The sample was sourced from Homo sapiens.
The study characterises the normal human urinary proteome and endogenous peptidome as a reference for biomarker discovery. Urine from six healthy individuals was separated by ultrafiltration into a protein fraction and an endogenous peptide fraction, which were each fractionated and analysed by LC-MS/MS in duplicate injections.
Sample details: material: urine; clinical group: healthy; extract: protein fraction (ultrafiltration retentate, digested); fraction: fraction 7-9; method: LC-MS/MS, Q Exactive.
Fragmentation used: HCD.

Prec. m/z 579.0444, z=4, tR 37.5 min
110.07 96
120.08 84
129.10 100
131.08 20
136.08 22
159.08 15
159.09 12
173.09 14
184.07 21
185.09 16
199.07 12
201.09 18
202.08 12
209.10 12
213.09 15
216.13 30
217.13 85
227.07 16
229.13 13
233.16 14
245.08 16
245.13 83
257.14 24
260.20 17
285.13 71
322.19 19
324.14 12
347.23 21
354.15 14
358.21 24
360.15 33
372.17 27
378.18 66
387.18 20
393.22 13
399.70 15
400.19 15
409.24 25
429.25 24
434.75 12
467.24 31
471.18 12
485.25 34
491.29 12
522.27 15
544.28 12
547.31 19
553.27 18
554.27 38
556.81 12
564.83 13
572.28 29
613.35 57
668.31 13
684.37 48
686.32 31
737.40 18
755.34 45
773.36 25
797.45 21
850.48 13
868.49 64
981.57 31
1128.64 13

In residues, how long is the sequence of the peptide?
Length: 21 residues.

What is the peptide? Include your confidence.
HFSISNSAEDPFIAIHAESKL
Certainty: confident

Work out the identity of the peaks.
y2 260.20
y3 347.23
y5 547.31
y6 684.37
y7 797.45
y8 868.49
y8++ 434.75
y9 981.57
y9++ 491.29
y10 1128.64
y10++ 564.83
y11++ 613.35
y11+++ 409.24
b2 285.13
b3 372.17
b4 485.25
b5 572.28
b6 686.32
b7 773.36
b7++ 387.18
y8-H2O 850.48
b3-H2O 354.15
b4-H2O 467.24
b5-H2O 554.27
b6-H2O 668.31
b7-H2O 755.34
b7-H2O++ 378.18
a2 257.14
int SA-CO 131.08
int SA 159.08
int AE-CO 173.09
int SN-H2O 184.07
int DP-CO 185.09
int AE 201.09
int SN 202.08
int HA 209.10
int DP 213.09
int SK 216.13
int PF-CO 217.13
int ED-H2O 227.07
int ED 245.08
int PF 245.13
int AIH 322.19
int PFI 358.21
int DPF 360.15
int AIHA 393.22
int PFIA 429.25
H immonium 110.07
F immonium 120.08

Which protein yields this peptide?
Pancreatic alpha-amylase (AMY2A, P04746), residues 491 to 511 (other genes whose proteins hold it: 4).

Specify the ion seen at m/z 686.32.
The identity of the m/z 686.32 peak is b6: the first 6 residues (HFSISN), charge 1+.